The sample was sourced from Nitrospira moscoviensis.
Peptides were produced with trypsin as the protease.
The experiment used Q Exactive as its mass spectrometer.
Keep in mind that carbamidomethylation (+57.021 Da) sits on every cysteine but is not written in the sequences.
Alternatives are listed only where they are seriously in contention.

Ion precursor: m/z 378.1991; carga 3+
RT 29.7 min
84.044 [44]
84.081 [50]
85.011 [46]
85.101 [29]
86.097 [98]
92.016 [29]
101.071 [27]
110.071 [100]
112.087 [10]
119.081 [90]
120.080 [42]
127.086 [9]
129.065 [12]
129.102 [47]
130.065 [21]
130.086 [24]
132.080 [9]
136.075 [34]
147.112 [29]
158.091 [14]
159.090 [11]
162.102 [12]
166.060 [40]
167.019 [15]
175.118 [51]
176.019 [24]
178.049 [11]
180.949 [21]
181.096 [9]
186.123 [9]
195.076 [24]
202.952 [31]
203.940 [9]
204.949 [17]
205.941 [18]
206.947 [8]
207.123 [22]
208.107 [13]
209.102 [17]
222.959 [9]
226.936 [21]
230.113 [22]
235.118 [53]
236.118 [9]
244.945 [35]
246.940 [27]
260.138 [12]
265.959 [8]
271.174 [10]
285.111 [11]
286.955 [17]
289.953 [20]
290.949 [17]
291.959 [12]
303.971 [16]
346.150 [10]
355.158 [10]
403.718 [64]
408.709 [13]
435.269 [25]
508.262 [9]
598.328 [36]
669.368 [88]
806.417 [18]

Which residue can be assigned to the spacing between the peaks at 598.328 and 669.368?
It works out to 71.040, which fits alanine (A) (residue mass 71.037).

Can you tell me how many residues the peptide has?
9 amino acid residues.

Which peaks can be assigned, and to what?
y1 +R = 175.118 | y3 +FL = 435.269 | y4 +Y = 598.328 | y5 +A = 669.368 | y6 +H = 806.417 | y6 2+ = 403.718 | b2 +TQ = 230.113 | y1-NH3 = 158.091 | y2-NH3 = 271.174 | imm(Q-NH3) = 84.044 | imm(L/I) = 86.097 | imm(Q) = 101.071 | imm(H) = 110.071 | imm(R-NH3) = 112.087 | imm(F) = 120.080 | imm(Y) = 136.075

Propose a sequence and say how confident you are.
- TQPHAYFLR (confidence 0.99)

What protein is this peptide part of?
Probable inorganic carbon transporter subunit DabA (dabA, A0A0K2GK39), residues 347 to 355.

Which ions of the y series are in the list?
y1, y3, y4, y5 and y6.